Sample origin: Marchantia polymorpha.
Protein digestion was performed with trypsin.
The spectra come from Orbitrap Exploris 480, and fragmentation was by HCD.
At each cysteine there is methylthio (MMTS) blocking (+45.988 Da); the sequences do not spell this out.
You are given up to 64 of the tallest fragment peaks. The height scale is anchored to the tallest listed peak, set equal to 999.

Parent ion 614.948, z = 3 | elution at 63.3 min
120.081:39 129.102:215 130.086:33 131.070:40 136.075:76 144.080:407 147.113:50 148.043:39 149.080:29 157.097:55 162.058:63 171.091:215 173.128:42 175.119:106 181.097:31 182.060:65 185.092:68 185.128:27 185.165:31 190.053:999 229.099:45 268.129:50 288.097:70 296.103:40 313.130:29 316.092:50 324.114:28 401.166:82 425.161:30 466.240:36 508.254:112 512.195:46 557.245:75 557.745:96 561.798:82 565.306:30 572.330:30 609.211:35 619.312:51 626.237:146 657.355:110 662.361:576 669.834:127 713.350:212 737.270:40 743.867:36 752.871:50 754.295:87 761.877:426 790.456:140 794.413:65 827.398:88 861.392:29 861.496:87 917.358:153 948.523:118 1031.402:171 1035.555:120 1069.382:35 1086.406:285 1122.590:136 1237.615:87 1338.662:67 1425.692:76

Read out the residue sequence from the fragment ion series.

The precursor sits at m/z 614.948 with charge 3+, so the neutral mass is 1841.822 Da.

The y series goes from the C-terminus, and its starting value is water plus a proton (19.018):
y1 175.119: +156.101 = R
y ion 565.306: +390.187 = residues not identified by this step
y ion 662.361: +97.055 = P
y ion 790.456: +128.095 = K
y ion 861.496: +71.040 = A
y ion 948.523: +87.027 = S
y ion 1035.555: +87.032 = S
y ion 1122.590: +87.035 = S
y ion 1237.615: +115.025 = D
y ion 1338.662: +101.047 = T
y ion 1425.692: +87.030 = S
How far from the last y ion to MH+? 417.14 = residues not identified by this step

Combined: <gap 417.14>STDSSSAKP<gap 390.187>R. These steps give only the mass of each gap.

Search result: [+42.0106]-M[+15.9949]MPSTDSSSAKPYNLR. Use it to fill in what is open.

The gap of 417.14 is [+42.0106]-M[+15.9949]MP, calculated 417.139.
The gap of 390.187 is YNL, calculated 390.190.
Peptide mass: 1841.829 Da (calculated).

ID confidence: 0.99
Peaks accounted for: 136.075 immonium Y, 157.097 int(PS-CO), 162.058 a1+, 175.119 y1+, 185.092 int(PS), 190.053 b1+, 229.099 int(MP), 401.166 int(PSTD), 508.254 y14+++, 561.798 y10++, 565.306 y4+, 619.312 y11++, 662.361 y5+, 669.834 y12++, 713.350 y13++, 752.871 y14-H2O++, 761.877 y14++, 790.456 y6+, 827.398 y15++, 861.496 y7+, 948.523 y8+, 1035.555 y9+, 1122.590 y10+, 1237.615 y11+, 1338.662 y12+, 1425.692 y13+